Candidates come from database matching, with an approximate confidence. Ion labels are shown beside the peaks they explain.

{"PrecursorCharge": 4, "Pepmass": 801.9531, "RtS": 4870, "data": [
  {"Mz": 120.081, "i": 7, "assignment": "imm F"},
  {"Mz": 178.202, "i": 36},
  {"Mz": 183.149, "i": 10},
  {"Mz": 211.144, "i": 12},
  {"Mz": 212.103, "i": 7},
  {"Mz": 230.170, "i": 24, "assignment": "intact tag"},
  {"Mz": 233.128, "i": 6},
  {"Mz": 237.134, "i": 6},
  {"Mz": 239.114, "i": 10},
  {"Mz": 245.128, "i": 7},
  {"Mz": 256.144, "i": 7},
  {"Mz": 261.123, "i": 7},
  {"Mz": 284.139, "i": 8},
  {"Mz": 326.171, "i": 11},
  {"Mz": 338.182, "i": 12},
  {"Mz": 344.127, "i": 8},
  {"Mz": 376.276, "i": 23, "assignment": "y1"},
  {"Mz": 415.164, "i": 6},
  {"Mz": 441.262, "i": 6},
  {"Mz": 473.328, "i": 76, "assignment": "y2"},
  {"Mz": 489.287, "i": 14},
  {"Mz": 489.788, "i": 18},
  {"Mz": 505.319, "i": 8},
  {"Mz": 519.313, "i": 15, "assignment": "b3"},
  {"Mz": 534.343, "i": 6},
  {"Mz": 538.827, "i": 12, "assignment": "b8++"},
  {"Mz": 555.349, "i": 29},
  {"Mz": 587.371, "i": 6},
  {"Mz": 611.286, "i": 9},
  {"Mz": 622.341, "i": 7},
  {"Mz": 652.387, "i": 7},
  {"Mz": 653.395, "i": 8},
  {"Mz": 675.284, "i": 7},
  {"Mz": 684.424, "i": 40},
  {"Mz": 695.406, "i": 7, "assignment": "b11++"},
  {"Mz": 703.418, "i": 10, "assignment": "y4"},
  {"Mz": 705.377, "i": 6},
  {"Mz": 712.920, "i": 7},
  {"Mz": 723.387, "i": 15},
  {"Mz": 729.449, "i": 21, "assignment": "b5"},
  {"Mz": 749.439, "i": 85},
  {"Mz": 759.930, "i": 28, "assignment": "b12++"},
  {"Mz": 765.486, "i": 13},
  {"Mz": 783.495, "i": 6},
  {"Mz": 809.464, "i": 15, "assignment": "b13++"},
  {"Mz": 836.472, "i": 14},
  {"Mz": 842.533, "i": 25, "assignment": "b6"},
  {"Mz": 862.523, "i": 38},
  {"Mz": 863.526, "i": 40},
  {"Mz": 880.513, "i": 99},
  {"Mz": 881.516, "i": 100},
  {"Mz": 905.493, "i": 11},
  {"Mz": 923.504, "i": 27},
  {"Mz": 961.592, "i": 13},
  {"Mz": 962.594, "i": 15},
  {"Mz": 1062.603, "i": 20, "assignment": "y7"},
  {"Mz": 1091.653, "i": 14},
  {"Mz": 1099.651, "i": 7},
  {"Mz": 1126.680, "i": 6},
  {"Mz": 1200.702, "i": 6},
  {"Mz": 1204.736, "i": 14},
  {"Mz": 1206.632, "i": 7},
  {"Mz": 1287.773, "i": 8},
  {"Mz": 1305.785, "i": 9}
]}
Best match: [+229.1629]-AFAPILPHLAEEVFQHIPYVTEPK[+229.1629]
Assignment confidence: highly likely, 90%
Alternative assignments: none
Mods: a TMT 6/10/11-plex tag on the N-terminus and a TMT 6/10/11-plex tag on K24 | Elemental formula: C148[13C]8H236N32[15N]2O38 | Matched intensity: 24% | Cleavages seen: 11 of 23 | From protein: Isoleucine--tRNA ligase, mitochondrial (Iars2, Q8BIJ6) | Residues: 833-856 | Stretches of unproven order: A1-A3, P4-I5, P7-H8, L9-E11, F14-I17, P18-V20, T21-E22

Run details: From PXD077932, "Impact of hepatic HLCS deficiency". This sample is of Mus musculus origin. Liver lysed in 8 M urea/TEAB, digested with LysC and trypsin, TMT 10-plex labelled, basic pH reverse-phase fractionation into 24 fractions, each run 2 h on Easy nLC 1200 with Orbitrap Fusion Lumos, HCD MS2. Sample conditions: run type: fraction series; material: liver; genotype: Hlcs floxed; time: 24 h fasted; tmt mix: eGFP-injected control and iCre-injected Hlcs liver knockout; fraction: 12. Peptides were generated by digestion with trypsin. Note that the data were acquired on Orbitrap Fusion Lumos with HCD fragmentation.